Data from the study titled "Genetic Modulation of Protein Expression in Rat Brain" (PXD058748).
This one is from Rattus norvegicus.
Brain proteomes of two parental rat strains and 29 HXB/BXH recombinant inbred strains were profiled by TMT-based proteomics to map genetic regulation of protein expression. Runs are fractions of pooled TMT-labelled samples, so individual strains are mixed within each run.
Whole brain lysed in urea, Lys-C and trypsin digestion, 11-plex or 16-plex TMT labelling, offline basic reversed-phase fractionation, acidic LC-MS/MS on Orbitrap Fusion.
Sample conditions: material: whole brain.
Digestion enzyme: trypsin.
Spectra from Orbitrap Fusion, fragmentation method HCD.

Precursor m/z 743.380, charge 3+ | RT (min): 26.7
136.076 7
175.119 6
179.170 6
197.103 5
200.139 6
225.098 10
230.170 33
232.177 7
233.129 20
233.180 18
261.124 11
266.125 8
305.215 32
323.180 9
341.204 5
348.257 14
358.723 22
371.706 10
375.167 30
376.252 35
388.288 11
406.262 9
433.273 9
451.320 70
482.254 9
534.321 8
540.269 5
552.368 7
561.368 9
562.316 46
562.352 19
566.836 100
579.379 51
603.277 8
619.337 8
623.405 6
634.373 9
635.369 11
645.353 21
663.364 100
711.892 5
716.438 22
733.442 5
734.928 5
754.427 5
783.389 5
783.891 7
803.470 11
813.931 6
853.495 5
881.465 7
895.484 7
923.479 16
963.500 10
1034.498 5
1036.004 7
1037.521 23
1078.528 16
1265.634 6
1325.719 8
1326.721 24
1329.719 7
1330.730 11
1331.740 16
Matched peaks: 451.32 [y1] | 579.38 [y2] | 716.44 [y3] | 358.72 [y3^2] | 803.47 [y4] | 963.50 [y5] | 482.25 [y5^2] | 1078.53 [y6] | 783.39 [y10^2] | 376.25 [b1] | 433.27 [b2] | 562.32 [b3] | 663.36 [b4] | 923.48 [b6] | 1037.52 [b7] | 1265.63 [b9] | 561.37 [y2-H2O] | 562.35 [y2-NH3] | 645.35 [b4-H2O] | 348.26 [a1] | 534.32 [a3] | 635.37 [a4] | 895.48 [a6] | 197.10 [internal SH-CO] | 225.10 [internal SH] | 233.13 [internal PY-CO] | 261.12 [internal PY] | 266.13 [internal HQ] | 375.17 [internal PYN] | 603.28 [internal PYNID] | 136.08 [imm(Y)] | 305.22 [intact tag] | 783.89 [y10^2 iso1]
Possible peptides:
1. (+304.21)-AGETPYNIDC(+57.02)SHQK(+304.21) | 99%
Mods: a TMTpro tag on the N-terminus, carbamidomethylation on C10 and a TMTpro tag on K14 | Share of listed intensity explained: 65% | Backbone bonds with an ion: 12 of 13 | Source protein: Kinase D-interacting substrate of 220 kDa (Kidins220, Q9EQG6) | Location: 403-416 | Taxon: Rattus norvegicus